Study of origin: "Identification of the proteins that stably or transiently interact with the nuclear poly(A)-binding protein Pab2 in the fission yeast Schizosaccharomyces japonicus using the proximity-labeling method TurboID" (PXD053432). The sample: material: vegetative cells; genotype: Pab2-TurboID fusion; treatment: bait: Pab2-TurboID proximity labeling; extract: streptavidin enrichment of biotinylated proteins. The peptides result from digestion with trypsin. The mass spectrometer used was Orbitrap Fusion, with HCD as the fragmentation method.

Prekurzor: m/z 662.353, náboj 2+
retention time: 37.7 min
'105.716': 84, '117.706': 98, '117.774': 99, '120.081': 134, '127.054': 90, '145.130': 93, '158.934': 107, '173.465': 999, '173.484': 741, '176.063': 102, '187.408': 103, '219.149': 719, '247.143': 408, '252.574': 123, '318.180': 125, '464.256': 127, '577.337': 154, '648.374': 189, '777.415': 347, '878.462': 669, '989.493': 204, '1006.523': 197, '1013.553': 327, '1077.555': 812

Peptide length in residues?
The peptide has 12 residues.

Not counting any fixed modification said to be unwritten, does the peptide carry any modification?
Yes. To report: oxidation on M9.

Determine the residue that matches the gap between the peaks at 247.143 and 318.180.
The observed gap, 71.037, agrees with the residue mass of alanine (A), 71.037.

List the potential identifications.
FVAQTEALM[Oxidation]LGK
Certainty: 99%

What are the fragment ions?
120.08  F immonium
219.15  a2
247.14  b2
318.18  b3
464.26  y4
577.34  y5
648.37  y6
777.42  y7
878.46  y8
1006.52  y9
1013.55  y10-CH4SO
1077.56  y10

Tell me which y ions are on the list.
y4, y5, y6, y7, y8, y9 and y10.